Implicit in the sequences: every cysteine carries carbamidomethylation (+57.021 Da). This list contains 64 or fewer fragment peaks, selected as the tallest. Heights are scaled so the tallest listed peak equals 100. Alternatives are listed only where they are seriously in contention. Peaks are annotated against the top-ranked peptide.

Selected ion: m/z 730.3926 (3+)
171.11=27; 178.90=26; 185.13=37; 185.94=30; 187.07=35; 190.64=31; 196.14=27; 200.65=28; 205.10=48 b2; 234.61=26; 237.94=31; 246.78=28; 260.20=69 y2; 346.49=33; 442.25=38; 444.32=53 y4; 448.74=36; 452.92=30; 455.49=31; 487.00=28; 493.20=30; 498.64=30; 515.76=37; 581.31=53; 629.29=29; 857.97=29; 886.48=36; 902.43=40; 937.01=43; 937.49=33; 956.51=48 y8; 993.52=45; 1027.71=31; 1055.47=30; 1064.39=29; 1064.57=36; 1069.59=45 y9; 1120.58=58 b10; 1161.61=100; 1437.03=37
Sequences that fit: {"FGLSAERYPVLGEYYALLK": "high, 90%"}
Modified residues: none
Bond coverage: 5 of 18
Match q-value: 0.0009
Source protein: Glutathione S-transferase rho (LOC115578778, A0A671U177)
Stretches of unproven order: F1-G2, L3-V10, G12-Y15, A16-L17, L18-K19

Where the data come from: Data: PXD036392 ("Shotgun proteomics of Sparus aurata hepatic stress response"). Material from Sparus aurata was analysed. Recorded for this sample: material: liver; trial: overcrowding; time: 54 days. The digesting enzyme was trypsin. The spectra were recorded on Q Exactive.